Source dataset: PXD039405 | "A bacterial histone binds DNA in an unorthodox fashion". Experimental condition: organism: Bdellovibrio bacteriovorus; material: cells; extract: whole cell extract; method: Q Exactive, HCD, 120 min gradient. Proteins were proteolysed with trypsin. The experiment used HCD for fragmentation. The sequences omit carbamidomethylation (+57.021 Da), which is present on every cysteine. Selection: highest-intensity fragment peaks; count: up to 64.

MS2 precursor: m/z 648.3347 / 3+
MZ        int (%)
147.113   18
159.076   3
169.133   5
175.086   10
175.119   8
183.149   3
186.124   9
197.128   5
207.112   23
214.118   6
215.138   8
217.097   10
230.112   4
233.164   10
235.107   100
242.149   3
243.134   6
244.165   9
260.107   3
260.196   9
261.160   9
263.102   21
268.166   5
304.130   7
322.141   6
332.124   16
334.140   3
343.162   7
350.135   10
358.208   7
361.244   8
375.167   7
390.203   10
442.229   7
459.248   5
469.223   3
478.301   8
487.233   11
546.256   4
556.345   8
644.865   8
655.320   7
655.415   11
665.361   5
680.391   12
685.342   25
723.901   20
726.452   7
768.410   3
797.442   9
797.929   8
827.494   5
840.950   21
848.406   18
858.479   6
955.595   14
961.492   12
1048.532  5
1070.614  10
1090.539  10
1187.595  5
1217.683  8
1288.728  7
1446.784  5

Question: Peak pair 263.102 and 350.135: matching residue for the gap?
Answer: Taking the difference yields 87.033, in agreement with serine (S), residue mass 87.032.

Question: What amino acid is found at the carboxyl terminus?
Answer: K, that is, lysine.

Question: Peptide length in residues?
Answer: Number of residues: 17.

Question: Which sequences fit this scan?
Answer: DFSFSAAFDVRPEITLK (near certain)

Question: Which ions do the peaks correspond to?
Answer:
y1 147.113
internal SA 159.076
internal IT-H2O 197.128
internal IT 215.138
internal SAA 230.112
a2 235.107
internal EI 243.134
y2 260.196
b2 263.102
a3 322.141
b3-H2O 332.124
internal AFD 334.140
b3 350.135
y3 361.244
y8^2 478.301
y11^2 644.865
y12^2 680.391
y13^2 723.901
y14^2 797.442
y15^2 840.950
y8 955.595
y9 1070.614
y10 1217.683
y11 1288.728
y13 1446.784

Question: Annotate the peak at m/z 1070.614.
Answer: m/z 1070.614 represents y9, namely the last 9 residues (DVRPEITLK), charge 1+.

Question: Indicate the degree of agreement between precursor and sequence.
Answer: The computed m/z is 648.3352; the error is therefore -0.7 ppm.

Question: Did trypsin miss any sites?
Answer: Missed sites: 0.

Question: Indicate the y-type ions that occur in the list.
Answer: y1, y2, y3, y8, y9, y10, y11, y12, y13, y14 and y15.